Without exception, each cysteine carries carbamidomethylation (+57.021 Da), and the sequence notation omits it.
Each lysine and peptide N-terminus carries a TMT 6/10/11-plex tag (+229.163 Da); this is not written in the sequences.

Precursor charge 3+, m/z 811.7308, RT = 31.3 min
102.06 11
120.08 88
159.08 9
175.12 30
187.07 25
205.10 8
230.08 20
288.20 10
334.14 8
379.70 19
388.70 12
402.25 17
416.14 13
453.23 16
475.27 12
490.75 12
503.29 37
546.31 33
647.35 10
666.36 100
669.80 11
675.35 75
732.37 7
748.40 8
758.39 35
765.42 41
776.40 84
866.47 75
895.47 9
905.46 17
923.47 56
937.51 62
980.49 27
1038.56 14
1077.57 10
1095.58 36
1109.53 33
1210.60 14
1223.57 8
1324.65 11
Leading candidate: GSTAETFGENDGTATVYTNIR (99%)
Monoisotopic mass: 2432.1659 Da
Error: +1.9 ppm
Bond coverage: 18 of 20
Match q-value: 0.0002
Protein match: ABC transporter substrate-binding protein (E8L03_18660, A0ABX6NM77)
Residues: 218-238
Order taken from the database: G1-T3
Identified fragments:
m/z 102.06: imm E
m/z 120.08: imm F
m/z 159.08: GT internal
m/z 175.12: y1
m/z 187.07: GE internal
m/z 205.10: FG internal
m/z 230.08: ND internal
m/z 288.20: y2
m/z 334.14: FGE internal
m/z 402.25: y3
m/z 416.14: GEND internal
m/z 475.27: b3
m/z 503.29: y4
m/z 546.31: b4
m/z 647.35: a5
m/z 666.36: y5
m/z 675.35: b5
m/z 748.40: y6-NH3
m/z 758.39: b6-H2O
m/z 765.42: y6
m/z 776.40: b6
m/z 866.47: y7
m/z 895.47: a7
m/z 905.46: b7-H2O
m/z 923.47: b7
m/z 937.51: y8
m/z 980.49: b8
m/z 1038.56: y9
m/z 1077.57: y10-H2O
m/z 1095.58: y10
m/z 1109.53: b9
m/z 1210.60: y11
m/z 1223.57: b10
m/z 1324.65: y12

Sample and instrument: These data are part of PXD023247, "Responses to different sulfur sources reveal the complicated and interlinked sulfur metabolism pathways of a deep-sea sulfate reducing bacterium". The sample under study is from Oceanidesulfovibrio marinus. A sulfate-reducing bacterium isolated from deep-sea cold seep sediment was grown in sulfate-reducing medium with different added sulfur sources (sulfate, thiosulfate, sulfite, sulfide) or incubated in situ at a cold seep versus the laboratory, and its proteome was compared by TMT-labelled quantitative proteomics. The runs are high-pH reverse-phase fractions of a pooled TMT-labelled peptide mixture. Digestion: trypsin. Instrument used: Q Exactive Plus. Fragmentation used: HCD.